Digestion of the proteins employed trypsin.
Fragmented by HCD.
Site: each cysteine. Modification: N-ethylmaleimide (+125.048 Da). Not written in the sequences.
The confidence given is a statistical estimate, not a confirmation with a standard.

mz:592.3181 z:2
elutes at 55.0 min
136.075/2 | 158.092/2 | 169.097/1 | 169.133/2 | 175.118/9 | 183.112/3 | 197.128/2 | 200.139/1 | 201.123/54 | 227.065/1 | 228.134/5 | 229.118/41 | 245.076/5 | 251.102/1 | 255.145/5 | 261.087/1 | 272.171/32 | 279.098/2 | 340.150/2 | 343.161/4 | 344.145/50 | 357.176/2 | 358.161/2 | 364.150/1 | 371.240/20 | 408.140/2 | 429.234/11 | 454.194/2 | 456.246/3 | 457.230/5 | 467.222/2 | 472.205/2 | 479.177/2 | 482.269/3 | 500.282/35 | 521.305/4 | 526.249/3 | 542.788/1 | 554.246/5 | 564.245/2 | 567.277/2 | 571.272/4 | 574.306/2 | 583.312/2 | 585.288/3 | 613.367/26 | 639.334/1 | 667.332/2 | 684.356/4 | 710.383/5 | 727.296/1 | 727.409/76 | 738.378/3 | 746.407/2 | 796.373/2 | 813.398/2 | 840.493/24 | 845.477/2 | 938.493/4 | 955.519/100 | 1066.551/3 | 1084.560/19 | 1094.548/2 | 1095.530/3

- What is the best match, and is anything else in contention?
  VEDINLEVPR (almost certain)

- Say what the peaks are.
  158.092 is y1-NH3, 169.133 is internal VP-CO, 175.118 is y1, 197.128 is internal VP, 200.139 is internal IN-CO, 201.123 is a2, 227.065 is internal ED-H2O, 228.134 is internal IN, 229.118 is b2, 245.076 is internal ED, 255.145 is y2-NH3, 272.171 is y2, 340.150 is internal EDI-H2O, 343.161 is internal DIN, 344.145 is b3, 357.176 is internal NLE, 358.161 is internal EDI, 371.240 is y3, 429.234 is a4, 456.246 is internal DINL, 457.230 is b4, 472.205 is internal EDIN, 482.269 is y4-H2O, 500.282 is y4, 542.788 is y9++, 554.246 is b5-NH3, 571.272 is b5, 583.312 is precursor-H2O++, 613.367 is y5, 667.332 is b6-NH3, 684.356 is b6, 710.383 is y6-NH3, 727.409 is y6, 796.373 is b7-NH3, 813.398 is b7, 840.493 is y7, 938.493 is y8-NH3, 955.519 is y8, 1066.551 is y9-H2O, 1084.560 is y9

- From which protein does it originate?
  ABC transporter (AAT19DRAFT_8693, A0A2T0AHY5, Rhodotorula toruloides), residues 590 to 599 (shared; other genes: 2).

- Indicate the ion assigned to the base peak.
  What appears at m/z 955.519 is y8, namely the last 8 residues (DINLEVPR), charge 1+.

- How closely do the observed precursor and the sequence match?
  Calc. m/z 592.3195, error -2.4 ppm.